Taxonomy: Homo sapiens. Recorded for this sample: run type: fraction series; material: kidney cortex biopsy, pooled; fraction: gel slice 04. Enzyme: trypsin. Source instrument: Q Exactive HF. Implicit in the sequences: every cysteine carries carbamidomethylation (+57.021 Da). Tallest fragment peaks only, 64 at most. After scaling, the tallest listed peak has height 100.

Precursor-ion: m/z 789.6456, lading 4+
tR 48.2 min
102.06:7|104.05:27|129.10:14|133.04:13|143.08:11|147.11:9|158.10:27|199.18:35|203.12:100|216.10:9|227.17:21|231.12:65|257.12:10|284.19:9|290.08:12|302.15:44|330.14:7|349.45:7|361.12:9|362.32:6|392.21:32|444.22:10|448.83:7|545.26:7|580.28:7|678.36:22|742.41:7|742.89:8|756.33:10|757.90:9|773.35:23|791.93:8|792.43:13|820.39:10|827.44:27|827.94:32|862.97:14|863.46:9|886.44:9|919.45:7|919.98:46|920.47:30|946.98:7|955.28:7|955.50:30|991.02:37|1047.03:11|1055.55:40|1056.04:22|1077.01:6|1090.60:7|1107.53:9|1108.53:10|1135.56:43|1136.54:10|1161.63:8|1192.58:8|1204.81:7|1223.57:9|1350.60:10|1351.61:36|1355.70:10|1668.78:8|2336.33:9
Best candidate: MVAAATNNLCEAANAAVQGHASQEKLISSAK - 99%
Mods: only the fixed ones
Theoretical neutral mass: 3154.5499 Da
Error: +1.1 ppm
Share of listed intensity explained: 75%
Protein: Talin-1 (TLN1, Q9Y490)
Observed mass: 3154.553 Da
Residues whose order the peaks leave open: M1-V2, V17-Q18, G19-H20, Q23-I27, S28-A30
Annotated peaks: a2 203.12; b2 231.12; y18^2+ 919.98; b3 302.15; y22^2+ 1135.56; y21^2+ 1055.55; y20^2+ 991.02; internal LI-CO 199.18; y16^2+ 13C 827.94; y4 392.21; y19^2+ 955.50; y16^2+ 827.44; imm M 104.05; b8 773.35; y13^2+ 678.36; internal LI 227.17; y1-H2O 129.10; y17^2+ 862.97; imm C(cam) 133.04; y15^2+ 13C 792.43; internal CE 290.08; y21-NH3^2+ 1047.03; internal AA 143.08; b5 444.22; internal AAN 257.12; b8-NH3 756.33; y13 1355.70; internal CEA 361.12; b9 886.44; internal TN 216.10; y1 147.11; y11 1161.63; y15^2+ 791.93; imm E 102.06; y10 1090.60; b6 545.26; internal TNN 330.14; y19-NH3^2+ 946.98; b22^2+ 1077.01